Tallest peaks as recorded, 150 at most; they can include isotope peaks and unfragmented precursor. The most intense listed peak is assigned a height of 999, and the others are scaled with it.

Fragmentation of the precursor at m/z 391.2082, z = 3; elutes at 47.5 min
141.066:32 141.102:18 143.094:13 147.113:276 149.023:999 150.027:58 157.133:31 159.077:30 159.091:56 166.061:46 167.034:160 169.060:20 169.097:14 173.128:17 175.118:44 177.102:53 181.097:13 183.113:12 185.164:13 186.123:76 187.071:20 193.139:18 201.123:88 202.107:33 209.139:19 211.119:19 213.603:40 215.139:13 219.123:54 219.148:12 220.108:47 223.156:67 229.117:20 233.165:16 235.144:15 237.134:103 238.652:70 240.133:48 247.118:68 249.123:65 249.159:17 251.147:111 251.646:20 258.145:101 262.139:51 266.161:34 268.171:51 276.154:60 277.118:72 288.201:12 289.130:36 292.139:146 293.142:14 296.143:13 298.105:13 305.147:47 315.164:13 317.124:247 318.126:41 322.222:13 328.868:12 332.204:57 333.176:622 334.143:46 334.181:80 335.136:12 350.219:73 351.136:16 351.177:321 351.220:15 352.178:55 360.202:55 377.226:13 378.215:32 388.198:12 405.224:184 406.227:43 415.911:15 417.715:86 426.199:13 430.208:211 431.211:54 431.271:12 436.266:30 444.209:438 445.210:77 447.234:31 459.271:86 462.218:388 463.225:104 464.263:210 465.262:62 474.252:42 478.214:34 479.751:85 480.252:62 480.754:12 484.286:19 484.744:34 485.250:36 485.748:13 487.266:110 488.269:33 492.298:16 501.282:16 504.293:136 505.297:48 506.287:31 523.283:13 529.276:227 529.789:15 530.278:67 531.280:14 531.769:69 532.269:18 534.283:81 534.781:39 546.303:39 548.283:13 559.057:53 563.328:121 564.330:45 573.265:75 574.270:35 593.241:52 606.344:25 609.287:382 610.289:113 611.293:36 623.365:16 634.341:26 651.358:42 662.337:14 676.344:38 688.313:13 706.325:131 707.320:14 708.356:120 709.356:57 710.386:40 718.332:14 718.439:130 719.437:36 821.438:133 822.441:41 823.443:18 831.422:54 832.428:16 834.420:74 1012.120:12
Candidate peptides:
#1 NVHIVFEGEK | firm, 99%
Monoisotopic mass: 1170.6033 Da; Matched intensity: 41%; From protein: Cysteine and histidine-rich domain-containing protein 1 (CHORDC1, Q9UHD1); Precursor neutral mass: 1170.603 Da; Stretches of unproven order: N1-V2
Identified fragments: {"333.18": "y3", "444.21": "y4-H2O", "462.22": "y4", "609.29": "y5", "351.18": "b3", "147.11": "y1", "464.26": "b4", "821.44": "y7", "563.33": "b5", "708.36": "y6", "610.29": "y5 isotope", "463.23": "y4 isotope", "258.15": "y2-H2O", "479.75": "y8++", "334.18": "y3 isotope", "445.21": "y4-H2O isotope", "186.12": "a2", "350.22": "internal-VHI", "465.26": "b4 isotope", "480.25": "y8++ isotope", "276.15": "y2", "709.36": "y6 isotope", "352.18": "b3 isotope", "305.15": "y5++", "564.33": "b5 isotope", "822.44": "y7 isotope", "546.30": "b5-NH3", "611.29": "y5 2nd isotope", "447.23": "b4-NH3", "436.27": "a4", "823.44": "y7 2nd isotope", "351.22": "internal-VHI isotope", "315.16": "y3-H2O", "296.14": "y5-H2O++", "480.75": "y8++ 2nd isotope"}

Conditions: Origin (species): Homo sapiens. Frag. method: HCD.